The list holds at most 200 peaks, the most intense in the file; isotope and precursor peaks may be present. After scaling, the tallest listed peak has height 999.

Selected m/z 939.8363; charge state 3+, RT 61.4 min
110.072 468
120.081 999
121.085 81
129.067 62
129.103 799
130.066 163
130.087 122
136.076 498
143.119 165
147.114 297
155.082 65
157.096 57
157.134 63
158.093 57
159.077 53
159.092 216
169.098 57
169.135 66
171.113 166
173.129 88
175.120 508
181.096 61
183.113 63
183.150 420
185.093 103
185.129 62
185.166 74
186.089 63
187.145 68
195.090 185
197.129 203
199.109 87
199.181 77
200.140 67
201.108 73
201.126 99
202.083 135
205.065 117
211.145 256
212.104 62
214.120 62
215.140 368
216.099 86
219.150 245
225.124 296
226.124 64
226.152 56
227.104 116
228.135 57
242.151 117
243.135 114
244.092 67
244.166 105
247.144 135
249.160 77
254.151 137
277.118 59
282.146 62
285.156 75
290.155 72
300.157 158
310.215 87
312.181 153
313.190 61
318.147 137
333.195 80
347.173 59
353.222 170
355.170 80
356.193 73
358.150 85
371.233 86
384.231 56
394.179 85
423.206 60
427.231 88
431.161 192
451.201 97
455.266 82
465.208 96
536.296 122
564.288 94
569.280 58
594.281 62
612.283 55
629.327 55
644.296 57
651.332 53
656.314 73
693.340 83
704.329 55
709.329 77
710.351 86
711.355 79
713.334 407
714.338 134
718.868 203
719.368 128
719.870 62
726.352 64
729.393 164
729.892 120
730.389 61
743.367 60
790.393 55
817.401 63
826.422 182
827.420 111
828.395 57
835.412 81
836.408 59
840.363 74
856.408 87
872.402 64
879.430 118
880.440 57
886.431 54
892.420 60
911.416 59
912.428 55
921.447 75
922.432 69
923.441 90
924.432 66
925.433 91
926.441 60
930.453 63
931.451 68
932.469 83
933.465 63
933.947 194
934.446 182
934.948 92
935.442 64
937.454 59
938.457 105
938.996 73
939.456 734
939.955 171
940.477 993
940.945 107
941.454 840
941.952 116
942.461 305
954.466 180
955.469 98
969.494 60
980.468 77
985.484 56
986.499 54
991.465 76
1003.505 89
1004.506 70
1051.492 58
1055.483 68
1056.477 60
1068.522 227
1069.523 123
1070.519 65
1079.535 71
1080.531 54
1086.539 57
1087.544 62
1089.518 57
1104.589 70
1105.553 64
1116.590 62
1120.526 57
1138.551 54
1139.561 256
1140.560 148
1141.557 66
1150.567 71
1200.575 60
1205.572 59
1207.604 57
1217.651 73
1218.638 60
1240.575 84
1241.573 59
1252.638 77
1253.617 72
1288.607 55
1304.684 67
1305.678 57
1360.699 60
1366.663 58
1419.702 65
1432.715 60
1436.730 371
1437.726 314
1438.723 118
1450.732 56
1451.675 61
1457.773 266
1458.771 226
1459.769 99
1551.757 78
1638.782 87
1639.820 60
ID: VAAAAAAPSSYSSLLPPIAVTPMPQNHR
Reliability: very likely, 90%
Calculated mass: 2816.4643 Da
Share of listed intensity explained: 15%
Measured neutral mass: 2816.487 Da
Residues whose order the peaks leave open: V1-A2, A7-L15, P17-I18, P22-M23, P24-N26
Explained peaks: y1 175.120; y2 312.181; y5 651.332; y7 879.430; y8 980.468; y9 1079.535; y10 1150.567; y13++ 729.393; y23++ 1217.651; b2 171.113; b3 242.151; b4 313.190; b5 384.231; b6 455.266; b15 1360.699; b16 1457.773; y1-NH3 158.093; a2 143.119; imm H 110.072; imm Y 136.076; y13++ isotope 729.892; y13++ 2nd isotope 730.389; y7 isotope 880.440; y9 isotope 1080.531; b16 isotope 1458.771; b16 2nd isotope 1459.769

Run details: Digestion enzyme: trypsin. Fragmentation used: HCD.